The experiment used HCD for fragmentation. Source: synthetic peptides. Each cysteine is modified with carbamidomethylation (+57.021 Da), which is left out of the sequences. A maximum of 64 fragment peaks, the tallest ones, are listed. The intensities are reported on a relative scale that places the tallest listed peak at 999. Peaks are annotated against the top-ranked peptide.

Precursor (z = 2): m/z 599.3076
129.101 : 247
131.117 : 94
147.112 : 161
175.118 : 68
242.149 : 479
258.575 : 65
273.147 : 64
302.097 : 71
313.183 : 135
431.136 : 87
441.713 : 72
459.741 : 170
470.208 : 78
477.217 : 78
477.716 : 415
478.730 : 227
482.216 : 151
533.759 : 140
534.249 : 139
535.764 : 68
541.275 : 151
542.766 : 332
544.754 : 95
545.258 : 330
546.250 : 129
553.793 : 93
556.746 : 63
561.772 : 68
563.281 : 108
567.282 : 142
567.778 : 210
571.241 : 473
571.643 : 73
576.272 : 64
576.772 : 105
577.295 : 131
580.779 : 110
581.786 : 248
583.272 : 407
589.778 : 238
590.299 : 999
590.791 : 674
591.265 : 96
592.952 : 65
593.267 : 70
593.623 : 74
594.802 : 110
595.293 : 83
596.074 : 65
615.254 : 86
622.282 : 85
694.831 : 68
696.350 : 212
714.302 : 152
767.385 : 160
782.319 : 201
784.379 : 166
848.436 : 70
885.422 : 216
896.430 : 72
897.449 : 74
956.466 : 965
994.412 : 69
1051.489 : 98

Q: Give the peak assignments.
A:
* 147.112 = y1 +K
* 470.208 = y3 +CY
* 784.379 = y5 +WK
* 885.422 = y6 +T
* 956.466 = y7 +A
* 478.730 = y7++
* 542.766 = y8++ +Q
* 242.149 = b2 +IQ
* 313.183 = b3 +A
* 1051.489 = b8
* 129.101 = y1-H2O
* 533.759 = y8-H2O++
* 534.249 = y8-NH3++
* 590.299 = precursor-H2O++
* 590.791 = precursor-NH3++

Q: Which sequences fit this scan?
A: IQATWKCYK - 99%

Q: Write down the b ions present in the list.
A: b2, b3 and b8.

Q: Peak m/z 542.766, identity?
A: m/z 542.766 is y8++: the last 8 residues (QATWKCYK), charge 2+.

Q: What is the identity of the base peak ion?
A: It is precursor-H2O++ at m/z 590.299: the whole peptide after loss of water.

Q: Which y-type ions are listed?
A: y1, y3, y5, y6, y7 and y8.